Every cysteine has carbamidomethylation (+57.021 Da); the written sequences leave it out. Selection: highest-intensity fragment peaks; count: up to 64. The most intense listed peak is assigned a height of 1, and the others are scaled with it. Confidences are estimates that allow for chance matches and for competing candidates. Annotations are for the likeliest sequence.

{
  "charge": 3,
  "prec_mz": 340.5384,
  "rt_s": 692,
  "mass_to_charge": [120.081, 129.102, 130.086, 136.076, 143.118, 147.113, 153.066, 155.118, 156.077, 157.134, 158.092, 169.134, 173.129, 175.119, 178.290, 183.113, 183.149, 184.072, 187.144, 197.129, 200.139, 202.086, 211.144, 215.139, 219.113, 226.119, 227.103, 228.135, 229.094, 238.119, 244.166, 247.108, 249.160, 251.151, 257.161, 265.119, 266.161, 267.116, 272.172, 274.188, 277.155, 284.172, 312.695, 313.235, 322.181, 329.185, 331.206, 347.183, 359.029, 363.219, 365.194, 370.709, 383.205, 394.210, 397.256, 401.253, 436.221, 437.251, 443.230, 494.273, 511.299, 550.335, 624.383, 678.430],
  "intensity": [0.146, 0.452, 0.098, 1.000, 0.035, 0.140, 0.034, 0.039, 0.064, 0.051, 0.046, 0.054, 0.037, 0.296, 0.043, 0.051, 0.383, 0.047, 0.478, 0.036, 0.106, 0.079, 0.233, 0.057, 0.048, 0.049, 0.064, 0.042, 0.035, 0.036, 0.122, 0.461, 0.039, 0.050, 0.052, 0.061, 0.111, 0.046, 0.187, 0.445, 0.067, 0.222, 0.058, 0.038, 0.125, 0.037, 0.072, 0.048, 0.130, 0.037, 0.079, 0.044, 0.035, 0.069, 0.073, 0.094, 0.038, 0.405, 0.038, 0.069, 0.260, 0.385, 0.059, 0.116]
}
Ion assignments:
136.076: Y immonium
274.188: y2
437.251: y3
550.335: y4
175.119: y1
678.430: y5
331.206: y5-NH3++
257.161: y2-NH3
158.092: y1-NH3
229.094: b2
Top candidate: NNIKLYVR
Est. probability: 99%
PTMs: none; Molecular formula: C46H78N14O12; Calculated monoisotopic mass: 1018.5924 Da; Intensity explained: 34%; Bonds covered: 6 of 7; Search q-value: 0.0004; Stretches of unproven order: none

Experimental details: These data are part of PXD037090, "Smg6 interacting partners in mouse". Organism: Mus musculus. The study asks how the NMD endonuclease SMG6 acts in male germ cells and whether it links to the chromatoid body and the piRNA pathway. Testis lysates from adult mice were immunoprecipitated with anti-SMG6, anti-SMG7 or rabbit IgG control, and the bound proteins were identified by mass spectrometry. The sample: material: chromatoid body from testis; genotype: control (Smg6 floxed, Ngn3-Cre negative); extract: DDX4 immunoprecipitation (chromatoid body isolation). The enzyme used for digestion was trypsin. Setup: LTQ Orbitrap Elite, HCD.